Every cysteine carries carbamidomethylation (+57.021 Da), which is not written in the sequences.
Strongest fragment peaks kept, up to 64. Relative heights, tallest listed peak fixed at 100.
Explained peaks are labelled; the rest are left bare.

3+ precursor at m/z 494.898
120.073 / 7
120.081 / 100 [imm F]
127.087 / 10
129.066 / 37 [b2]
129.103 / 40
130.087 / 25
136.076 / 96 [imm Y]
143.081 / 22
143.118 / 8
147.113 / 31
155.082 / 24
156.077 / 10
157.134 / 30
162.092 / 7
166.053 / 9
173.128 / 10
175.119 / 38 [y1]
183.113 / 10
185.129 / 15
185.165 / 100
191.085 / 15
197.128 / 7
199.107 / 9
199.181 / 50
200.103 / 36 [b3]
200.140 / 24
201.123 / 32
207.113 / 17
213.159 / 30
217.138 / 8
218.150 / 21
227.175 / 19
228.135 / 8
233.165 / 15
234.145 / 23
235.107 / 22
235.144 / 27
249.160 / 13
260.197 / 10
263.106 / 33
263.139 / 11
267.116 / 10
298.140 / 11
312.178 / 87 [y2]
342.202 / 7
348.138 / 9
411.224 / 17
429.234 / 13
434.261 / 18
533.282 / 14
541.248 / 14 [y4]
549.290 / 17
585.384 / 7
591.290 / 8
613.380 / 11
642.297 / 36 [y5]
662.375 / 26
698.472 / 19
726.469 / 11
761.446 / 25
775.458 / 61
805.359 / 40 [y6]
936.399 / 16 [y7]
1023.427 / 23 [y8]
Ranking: {"GAALFSMYTNDHR": "99%"}
Modifications: none
Chemical formula: C64H95N19O20S
Calculated mass: 1481.6721 Da
Intensity explained: 33%
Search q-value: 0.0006
Stretches of unproven order: G1-A2, L4-F5, N10-D11

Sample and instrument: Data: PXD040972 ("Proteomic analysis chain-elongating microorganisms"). Digestion enzyme: trypsin. MS2 spectra: HCD, acquired on Q Exactive.